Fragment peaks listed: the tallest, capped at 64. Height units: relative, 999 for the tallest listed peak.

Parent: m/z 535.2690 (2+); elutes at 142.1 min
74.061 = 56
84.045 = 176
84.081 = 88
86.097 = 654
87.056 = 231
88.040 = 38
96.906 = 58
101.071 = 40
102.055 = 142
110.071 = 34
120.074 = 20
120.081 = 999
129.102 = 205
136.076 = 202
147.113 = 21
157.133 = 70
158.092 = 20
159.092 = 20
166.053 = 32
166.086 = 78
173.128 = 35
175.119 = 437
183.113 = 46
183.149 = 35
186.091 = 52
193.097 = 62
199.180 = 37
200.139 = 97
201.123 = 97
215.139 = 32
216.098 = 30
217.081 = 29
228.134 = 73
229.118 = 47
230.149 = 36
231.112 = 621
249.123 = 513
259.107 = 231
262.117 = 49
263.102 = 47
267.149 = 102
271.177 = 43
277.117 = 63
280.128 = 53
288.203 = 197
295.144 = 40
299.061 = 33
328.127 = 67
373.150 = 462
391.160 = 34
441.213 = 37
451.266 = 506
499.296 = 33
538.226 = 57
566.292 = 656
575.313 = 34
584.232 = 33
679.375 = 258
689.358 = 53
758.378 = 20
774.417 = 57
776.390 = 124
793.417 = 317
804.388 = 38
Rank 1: EFNLDYLR (confidence 0.99)
Molecular formula: C49H72N12O15 | Calculated monoisotopic mass: 1068.5240 Da | Share of listed intensity explained: 73% | Order not fixed by the main ion series: E1-F2
Annotation:
| m/z | ion |
|---|---|
| 175.119 | y1 |
| 288.203 | y2 |
| 451.266 | y3 |
| 566.292 | y4 |
| 679.375 | y5 |
| 793.417 | y6 |
| 277.117 | b2 |
| 391.160 | b3 |
| 158.092 | y1-NH3 |
| 271.177 | y2-NH3 |
| 776.390 | y6-NH3 |
| 259.107 | b2-H2O |
| 373.150 | b3-H2O |
| 102.055 | a1 |
| 249.123 | a2 |
| 200.139 | int. NL-CO |
| 201.123 | int. LD-CO |
| 228.134 | int. NL |
| 229.118 | int. LD |
| 262.117 | int. FN |
| 84.045 | imm. E-H2O |
| 86.097 | imm. L/I |
| 87.056 | imm. N |
| 88.040 | imm. D |
| 120.081 | imm. F |
| 136.076 | imm. Y |

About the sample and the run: The sample under study is from Phormidium sp. OSCR. Conditions of this sample: material: cell pellet; treatment: 13C-bicarbonate (2% 13C); setting: stirred photobioreactor, 16:8 h light:dark. Cleaved with trypsin. Instrument used: Q Exactive. Fragmentation used: HCD.